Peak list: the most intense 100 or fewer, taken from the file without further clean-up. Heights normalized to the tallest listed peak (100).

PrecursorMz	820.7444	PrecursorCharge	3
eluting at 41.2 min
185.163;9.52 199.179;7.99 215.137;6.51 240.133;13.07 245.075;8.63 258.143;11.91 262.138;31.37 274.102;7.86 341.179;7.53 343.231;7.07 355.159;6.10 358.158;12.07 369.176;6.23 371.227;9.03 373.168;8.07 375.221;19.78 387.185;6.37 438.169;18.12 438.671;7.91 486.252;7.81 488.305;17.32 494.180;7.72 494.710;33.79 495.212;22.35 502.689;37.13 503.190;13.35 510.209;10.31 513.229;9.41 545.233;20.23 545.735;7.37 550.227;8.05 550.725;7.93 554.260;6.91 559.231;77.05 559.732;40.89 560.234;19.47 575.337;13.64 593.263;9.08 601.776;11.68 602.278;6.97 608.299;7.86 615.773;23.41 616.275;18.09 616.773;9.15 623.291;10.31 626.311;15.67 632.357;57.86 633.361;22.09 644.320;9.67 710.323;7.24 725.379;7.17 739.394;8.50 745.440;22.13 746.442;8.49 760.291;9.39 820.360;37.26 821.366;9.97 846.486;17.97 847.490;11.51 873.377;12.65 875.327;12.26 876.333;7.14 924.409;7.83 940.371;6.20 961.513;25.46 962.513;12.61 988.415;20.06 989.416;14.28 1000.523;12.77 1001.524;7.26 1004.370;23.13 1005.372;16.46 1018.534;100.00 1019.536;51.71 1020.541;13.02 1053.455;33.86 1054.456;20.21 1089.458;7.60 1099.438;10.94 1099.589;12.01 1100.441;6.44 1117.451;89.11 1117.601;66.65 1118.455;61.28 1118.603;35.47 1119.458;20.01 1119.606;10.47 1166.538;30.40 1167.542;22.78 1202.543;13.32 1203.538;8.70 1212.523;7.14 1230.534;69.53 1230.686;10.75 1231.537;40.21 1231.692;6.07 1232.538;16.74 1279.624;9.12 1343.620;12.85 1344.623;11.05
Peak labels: 262.138 y_2 +DK | 375.221 y_3 +I | 488.305 y_4 +L | 575.337 y_5 +S | 632.357 y_6 +G | 745.440 y_7 +I | 846.486 y_8 +T | 961.513 y_9 +D | 1018.534 y_10 +G | 1117.601 y_11 +V | 1230.686 y_12 +I | 623.291 b_5 | 710.323 b_6 +S | 988.415 b_8 +YD | 494.710 b_8^2 | 1117.451 b_9 +E | 559.231 b_9^2 | 1230.534 b_10 +L | 615.773 b_10^2 | 1343.620 b_11 +I | 1000.523 y_10-H2O | 1099.589 y_11-H2O | 924.409 b_8-CH4SO | 1053.455 b_9-CH4SO | 1099.438 b_9-H2O | 550.227 b_9-H2O^2 | 1166.538 b_10-CH4SO | 1212.523 b_10-H2O | 1279.624 b_11-CH4SO | 1089.458 a_9 | 1202.543 a_10 | 215.137 int(TI) | 240.133 int(IGS-H2O) | 245.075 int(DE) | 258.143 int(IGS) | 274.102 int(GDT) | 358.158 int(DEL) | 371.227 int(IGSL) | 373.168 int(VGDT) | 387.185 int(GDTI) | 510.209 int(PM(ox)HQ) | 495.212 b_8^2 13C | 550.725 b_9-H2O^2 13C | 559.732 b_9^2 13C | 560.234 b_9^2 13C2 | 616.275 b_10^2 13C | 616.773 b_10^2 13C2 | 633.361 y_6 13C | 746.442 y_7 13C | 847.490 y_8 13C | 962.513 y_9 13C | 989.416 b_8 13C | 1001.524 y_10-H2O 13C | 1019.536 y_10 13C | 1020.541 y_10 13C2 | 1054.456 b_9-CH4SO 13C | 1100.441 b_9-H2O 13C | 1118.455 b_9 13C | 1118.603 y_11 13C | 1119.458 b_9 13C2 | 1119.606 y_11 13C2 | 1167.542 b_10-CH4SO 13C | 1203.538 a_10 13C | 1231.537 b_10 13C | 1231.692 y_12 13C | 1232.538 b_10 13C2 | 1344.623 b_11 13C
Shortlist: {"LPM(ox)HQSYDELIVGDTIGSLIDK": "99%"}
Mods: oxidation on M3
Calculated mass: 2459.2254 Da
Mass error: -5.7 ppm
Matched intensity: 79%
Bonds covered: 15 of 21
Source protein: Type III restriction enzyme, res subunit (Fjoh_2849, A5FG06)
Residues: 172-193
Stretches of unproven order: L1-Q5, Y7-D8, D21-K22

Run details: Sample: Flavobacterium johnsoniae UW101. The peptides result from digestion with trypsin. Note that the instrument was Orbitrap Fusion Lumos.